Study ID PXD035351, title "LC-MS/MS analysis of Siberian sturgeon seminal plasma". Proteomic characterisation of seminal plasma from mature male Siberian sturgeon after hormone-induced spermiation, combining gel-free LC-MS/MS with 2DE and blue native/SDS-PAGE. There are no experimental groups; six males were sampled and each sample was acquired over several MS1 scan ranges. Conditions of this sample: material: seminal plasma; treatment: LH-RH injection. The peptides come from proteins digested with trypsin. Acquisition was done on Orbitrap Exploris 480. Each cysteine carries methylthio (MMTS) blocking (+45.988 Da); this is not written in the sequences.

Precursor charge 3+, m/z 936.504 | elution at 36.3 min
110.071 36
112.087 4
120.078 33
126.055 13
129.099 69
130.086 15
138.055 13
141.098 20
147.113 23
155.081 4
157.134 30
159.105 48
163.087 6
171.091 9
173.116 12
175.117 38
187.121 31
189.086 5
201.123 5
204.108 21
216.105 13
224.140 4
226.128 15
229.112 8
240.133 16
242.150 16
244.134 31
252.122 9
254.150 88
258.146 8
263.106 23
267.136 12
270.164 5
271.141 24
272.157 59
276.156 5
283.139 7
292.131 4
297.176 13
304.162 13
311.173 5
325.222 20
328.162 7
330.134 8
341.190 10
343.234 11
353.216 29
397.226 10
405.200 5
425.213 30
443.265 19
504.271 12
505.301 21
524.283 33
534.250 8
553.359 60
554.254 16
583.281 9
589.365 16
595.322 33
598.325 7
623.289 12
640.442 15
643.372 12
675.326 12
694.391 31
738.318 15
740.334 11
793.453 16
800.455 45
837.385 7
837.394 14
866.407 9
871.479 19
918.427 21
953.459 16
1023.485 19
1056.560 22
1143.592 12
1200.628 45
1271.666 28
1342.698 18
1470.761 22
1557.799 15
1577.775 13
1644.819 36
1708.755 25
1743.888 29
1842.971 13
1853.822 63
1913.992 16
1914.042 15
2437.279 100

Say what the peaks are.
147.113  y1
276.156  y2
405.200  y3
504.271  y4
800.455  y7
871.479  y8
1056.560  y11
1143.592  y12
1200.628  y13
1271.666  y14
1342.698  y15
1470.761  y17
1557.799  y18
1644.819  y19
1743.888  y20
1842.971  y21
1913.992  y22
2437.279  y29
272.157  b3
130.086  y1-NH3
258.146  y2-H2O
254.150  b3-H2O
353.216  b4-H2O
157.134  a2
240.133  internal AAP
242.150  internal AAV
271.141  internal GAAA
283.139  internal PAGG
311.173  internal AAPA
425.213  internal PAGGAA

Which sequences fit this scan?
{"LASVPAGGAAVAVVSSGAAAGSGGAAPAKVEEK": 0.99}

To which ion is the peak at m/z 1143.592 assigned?
m/z 1143.592 = y12; the last 12 residues (SGGAAPAKVEEK), charge 1+.

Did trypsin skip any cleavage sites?
Missed cleavages: 1; C-terminal to K29.

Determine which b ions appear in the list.
b3.

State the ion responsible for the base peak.
m/z 2437.279 is labelled y29, which refers to the last 29 residues (PAGGAAVAVVSSGAAAGSGGAAPAKVEEK), charge 1+.